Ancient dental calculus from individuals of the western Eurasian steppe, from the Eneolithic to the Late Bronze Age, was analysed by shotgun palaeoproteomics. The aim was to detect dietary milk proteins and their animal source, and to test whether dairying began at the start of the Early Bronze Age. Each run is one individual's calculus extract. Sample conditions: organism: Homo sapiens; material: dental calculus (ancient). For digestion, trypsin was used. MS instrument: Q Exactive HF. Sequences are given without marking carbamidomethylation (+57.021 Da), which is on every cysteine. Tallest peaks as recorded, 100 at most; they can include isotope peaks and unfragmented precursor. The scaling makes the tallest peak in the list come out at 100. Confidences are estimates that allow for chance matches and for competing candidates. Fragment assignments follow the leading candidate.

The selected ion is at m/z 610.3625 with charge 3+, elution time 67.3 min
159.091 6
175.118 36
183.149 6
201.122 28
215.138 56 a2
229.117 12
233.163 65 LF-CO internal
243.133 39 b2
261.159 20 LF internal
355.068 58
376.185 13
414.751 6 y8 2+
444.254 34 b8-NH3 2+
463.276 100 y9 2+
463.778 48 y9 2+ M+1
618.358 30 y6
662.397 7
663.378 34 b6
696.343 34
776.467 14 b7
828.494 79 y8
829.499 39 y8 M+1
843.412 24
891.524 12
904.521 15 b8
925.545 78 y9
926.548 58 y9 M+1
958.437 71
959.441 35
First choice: LEIVHALQPPIGLFGPK (confidence 0.90)
Mods: none
Chemical formula: C88H141N21O21
Intensity explained: 68%
Cleavages seen: 6 of 16
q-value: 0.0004
Measured neutral mass: 1828.066 Da
Order not fixed by the main ion series: L1-E2, I3-A6, P10-I11, G12-K17